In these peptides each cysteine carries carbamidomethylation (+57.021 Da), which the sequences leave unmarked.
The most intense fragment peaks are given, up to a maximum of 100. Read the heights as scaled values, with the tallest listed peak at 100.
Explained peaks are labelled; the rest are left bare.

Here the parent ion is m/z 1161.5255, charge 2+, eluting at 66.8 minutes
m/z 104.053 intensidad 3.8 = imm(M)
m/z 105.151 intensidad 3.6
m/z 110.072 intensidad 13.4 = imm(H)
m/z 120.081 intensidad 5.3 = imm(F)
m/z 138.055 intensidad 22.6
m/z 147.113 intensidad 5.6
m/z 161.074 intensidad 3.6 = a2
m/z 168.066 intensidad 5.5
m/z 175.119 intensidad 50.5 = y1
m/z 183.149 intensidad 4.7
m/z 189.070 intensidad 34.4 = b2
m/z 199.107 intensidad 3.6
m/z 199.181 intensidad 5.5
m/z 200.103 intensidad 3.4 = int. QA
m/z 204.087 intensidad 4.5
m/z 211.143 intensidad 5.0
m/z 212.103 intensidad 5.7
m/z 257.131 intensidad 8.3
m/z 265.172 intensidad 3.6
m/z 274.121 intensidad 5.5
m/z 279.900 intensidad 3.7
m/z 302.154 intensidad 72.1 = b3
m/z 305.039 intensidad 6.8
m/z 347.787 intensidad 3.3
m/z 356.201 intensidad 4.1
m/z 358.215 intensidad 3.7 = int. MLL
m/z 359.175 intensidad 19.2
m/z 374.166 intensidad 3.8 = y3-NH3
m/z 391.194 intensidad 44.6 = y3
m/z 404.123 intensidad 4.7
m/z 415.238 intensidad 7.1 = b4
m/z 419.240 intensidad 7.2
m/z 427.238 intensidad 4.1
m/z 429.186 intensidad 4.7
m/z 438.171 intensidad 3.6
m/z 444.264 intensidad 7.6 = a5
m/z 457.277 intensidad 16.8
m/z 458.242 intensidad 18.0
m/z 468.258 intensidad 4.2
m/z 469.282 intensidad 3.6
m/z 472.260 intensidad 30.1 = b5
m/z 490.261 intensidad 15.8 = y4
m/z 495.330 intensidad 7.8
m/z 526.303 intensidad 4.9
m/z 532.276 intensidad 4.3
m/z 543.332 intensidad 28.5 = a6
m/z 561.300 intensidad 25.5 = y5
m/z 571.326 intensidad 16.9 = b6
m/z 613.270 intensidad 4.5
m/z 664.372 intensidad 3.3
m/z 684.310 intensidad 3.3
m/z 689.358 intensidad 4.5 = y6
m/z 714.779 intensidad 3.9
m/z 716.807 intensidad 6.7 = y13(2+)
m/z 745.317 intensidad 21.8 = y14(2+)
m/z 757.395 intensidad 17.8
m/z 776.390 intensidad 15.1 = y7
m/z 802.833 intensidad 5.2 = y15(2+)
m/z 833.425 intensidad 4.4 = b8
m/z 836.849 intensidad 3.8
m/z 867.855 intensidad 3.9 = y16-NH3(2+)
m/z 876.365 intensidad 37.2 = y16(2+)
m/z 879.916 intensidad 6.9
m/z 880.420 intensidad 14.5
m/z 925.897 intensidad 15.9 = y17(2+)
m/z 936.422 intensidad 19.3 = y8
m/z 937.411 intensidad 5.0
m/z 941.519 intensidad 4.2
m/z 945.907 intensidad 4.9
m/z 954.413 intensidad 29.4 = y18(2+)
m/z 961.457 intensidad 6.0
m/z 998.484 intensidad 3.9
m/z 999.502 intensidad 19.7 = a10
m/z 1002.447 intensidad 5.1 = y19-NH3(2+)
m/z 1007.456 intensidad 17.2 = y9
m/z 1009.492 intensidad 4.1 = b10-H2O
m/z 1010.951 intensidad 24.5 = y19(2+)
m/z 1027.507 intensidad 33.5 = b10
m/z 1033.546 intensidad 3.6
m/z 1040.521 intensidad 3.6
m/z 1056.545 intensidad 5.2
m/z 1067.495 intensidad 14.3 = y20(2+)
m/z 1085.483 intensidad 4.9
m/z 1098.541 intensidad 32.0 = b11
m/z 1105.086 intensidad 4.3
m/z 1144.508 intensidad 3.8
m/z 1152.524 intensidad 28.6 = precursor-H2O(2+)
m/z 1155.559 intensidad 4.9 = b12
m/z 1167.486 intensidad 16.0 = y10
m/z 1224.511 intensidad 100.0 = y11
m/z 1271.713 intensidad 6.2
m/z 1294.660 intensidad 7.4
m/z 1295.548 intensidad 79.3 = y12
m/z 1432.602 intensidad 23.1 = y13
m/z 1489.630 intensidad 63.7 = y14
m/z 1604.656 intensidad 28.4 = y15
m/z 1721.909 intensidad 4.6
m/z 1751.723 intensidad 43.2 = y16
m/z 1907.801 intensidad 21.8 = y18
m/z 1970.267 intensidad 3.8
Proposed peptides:
  GMLLGVFDGHAGCACSQAVSER [secure, 99%]
Calculated monoisotopic mass: 2321.0351 Da | Error: +0.6 ppm | Share of listed intensity explained: 77% | Protein match: [Pyruvate dehydrogenase [acetyl-transferring]]-phosphatase 1, mitochondrial (PDP1, Q9P0J1) | Position in protein: 137-158 | Taxon: Homo sapiens | Order taken from the database: G1-M2, S20-E21

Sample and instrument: organism=Homo sapiens. The sample: material: kidney tissue; method: LC-MS/MS, Q Exactive HF. Protein digestion was performed with trypsin. Frag. method: HCD.